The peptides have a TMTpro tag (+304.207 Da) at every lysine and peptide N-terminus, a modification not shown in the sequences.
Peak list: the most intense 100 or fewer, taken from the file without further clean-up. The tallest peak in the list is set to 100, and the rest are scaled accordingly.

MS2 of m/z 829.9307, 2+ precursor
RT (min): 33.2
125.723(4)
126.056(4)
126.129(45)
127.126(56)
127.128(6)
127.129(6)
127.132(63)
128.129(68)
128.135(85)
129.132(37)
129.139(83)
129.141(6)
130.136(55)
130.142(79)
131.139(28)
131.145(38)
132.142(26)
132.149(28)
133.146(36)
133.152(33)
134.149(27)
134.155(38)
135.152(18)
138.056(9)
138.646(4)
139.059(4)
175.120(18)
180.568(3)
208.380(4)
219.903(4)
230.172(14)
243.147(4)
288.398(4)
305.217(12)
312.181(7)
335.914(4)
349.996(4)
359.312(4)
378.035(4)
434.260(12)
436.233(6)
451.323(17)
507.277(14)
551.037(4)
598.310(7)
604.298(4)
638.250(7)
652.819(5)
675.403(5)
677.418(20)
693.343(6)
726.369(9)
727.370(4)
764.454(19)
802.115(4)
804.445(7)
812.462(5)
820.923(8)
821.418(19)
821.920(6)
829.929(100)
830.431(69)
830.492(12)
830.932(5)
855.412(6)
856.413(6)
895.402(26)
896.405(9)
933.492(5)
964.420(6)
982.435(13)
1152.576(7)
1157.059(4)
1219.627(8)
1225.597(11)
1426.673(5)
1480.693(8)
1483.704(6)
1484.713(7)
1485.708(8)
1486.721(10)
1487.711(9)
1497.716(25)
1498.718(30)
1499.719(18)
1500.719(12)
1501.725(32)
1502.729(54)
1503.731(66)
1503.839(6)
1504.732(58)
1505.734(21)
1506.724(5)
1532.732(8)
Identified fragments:
precursor^2+	829.929
tag reporter	128.135
tag reporter	129.139
tag reporter	130.142
precursor^2+ M+1	830.431
tag reporter	128.129
tag reporter	127.132
tag reporter	127.126
tag reporter	130.136
tag reporter	126.129
tag reporter	131.145
tag reporter	134.155
tag reporter	129.132
tag reporter	133.146
tag reporter	133.152
tag reporter	132.149
tag reporter	131.139
tag reporter	134.149
tag reporter	132.142
precursor-NH3^2+	821.418
y1	175.120
tag reporter	135.152
b1	434.260
tag ion	305.217
y10	1225.597
y6	726.369
precursor-H2O^2+	820.923
b8	1219.627
b4	804.445
y5	598.310
y2	312.181
y7	855.412
y7 M+1	856.413
precursor-NH3^2+ M+1	821.920
tag reporter	127.129
tag reporter	129.141
tag reporter	127.128
precursor^2+ M+2	830.932
b3	675.403
b5	933.492
y6 M+1	727.370
y10-H2O^2+	604.298
Top hit: EQLEEQASQHR
Confidence: 0.99
Elemental formula: C62[13C]7H112N20[15N]2O25; Intensity explained: 65%; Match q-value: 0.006; Order taken from the database: Q2-L3, A7-S8

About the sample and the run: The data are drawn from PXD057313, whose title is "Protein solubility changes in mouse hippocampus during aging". Biological source: Mus musculus. Sample details: run type: fraction series; material: hippocampus; fraction: 10. The proteins underwent trypsin digestion. MS2 spectra: HCD, acquired on Orbitrap Exploris 480.